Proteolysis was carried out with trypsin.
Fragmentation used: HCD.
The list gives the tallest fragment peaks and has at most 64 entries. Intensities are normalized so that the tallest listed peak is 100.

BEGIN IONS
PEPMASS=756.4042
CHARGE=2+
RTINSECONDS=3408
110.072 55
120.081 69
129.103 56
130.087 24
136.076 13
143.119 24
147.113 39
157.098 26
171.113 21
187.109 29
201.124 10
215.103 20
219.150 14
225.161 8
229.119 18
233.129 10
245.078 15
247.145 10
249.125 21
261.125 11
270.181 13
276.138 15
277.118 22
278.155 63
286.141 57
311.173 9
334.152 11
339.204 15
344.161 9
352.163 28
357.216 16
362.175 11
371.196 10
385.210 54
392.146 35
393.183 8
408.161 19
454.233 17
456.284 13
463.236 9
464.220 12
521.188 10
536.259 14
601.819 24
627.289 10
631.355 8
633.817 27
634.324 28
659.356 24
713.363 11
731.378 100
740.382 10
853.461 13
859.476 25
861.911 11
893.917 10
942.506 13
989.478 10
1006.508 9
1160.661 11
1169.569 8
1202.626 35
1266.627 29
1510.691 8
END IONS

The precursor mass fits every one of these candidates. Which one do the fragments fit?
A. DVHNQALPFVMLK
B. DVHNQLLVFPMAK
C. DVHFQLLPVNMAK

Candidate C, DVHFQLLPVNMAK. How many b and y ions match? 4 for A, 4 for B and 9 for C.

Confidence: 99%
Fragment assignments: immonium F = 120.081; y1-H2O = 129.103; immonium H = 110.072; y1 = 147.113; a2 = 187.109; b3 = 352.163; y1-NH3 = 130.087; y6 = 659.356; b2 = 215.103; b7 = 853.461; y10 = 1160.661; b6-NH3^2+ = 362.175; b3-H2O = 334.152; y2-NH3 = 201.124; b5 = 627.289; b6 = 740.382; internal PVN = 311.173; y4 = 463.236
Probable co-eluting peptide: VGLDVFEDEPYM(+15.99)KPGLADMK, 3+, precursor 757.36. Ions: b2 = 157.098; b3 = 270.181; y2 = 278.155; b4 = 385.210; y3 = 393.183; y4 = 464.220; y6 = 634.324; y7 = 731.378; y8 = 859.476; y9 = 1006.508; y10 = 1169.569; y11 = 1266.627; y13 = 1510.691